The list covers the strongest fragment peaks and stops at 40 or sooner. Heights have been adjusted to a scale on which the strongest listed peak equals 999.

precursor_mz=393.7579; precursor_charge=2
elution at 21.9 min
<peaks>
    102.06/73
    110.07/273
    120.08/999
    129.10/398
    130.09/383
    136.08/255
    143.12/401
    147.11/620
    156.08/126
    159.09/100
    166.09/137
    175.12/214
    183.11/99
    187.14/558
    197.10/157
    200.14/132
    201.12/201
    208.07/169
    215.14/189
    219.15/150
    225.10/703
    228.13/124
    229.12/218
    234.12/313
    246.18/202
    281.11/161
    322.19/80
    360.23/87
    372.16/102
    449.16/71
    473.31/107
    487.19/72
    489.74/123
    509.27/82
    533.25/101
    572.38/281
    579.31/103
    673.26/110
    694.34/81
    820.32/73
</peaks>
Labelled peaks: y1 +K = 147.11 | y2 +V = 246.18 | y4 +GG = 360.23 | y5 +L = 473.31 | y6 +V = 572.38 | b2 +TL = 215.14 | y1-H2O = 129.10 | y1-NH3 = 130.09 | a2 = 187.14 | int. LGG = 228.13
Assignment: TLVLGGVK, 0.80; ITVNLVK, 0.20
The fragments do not clearly separate these candidates.

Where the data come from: Sample species: Arabidopsis thaliana. The study looks for proteins that interact with QQS in Arabidopsis anthers at flower stages 12-15. Anthers from plants overexpressing tagged QQS (35S:QQS-Flag or 35S:QQS-GFP) and from wild type were immunoprecipitated with anti-FLAG or anti-GFP and analysed by MS. Wild type serves as the background control for each tag. Digested with trypsin. How were the spectra acquired? On LTQ, using HCD.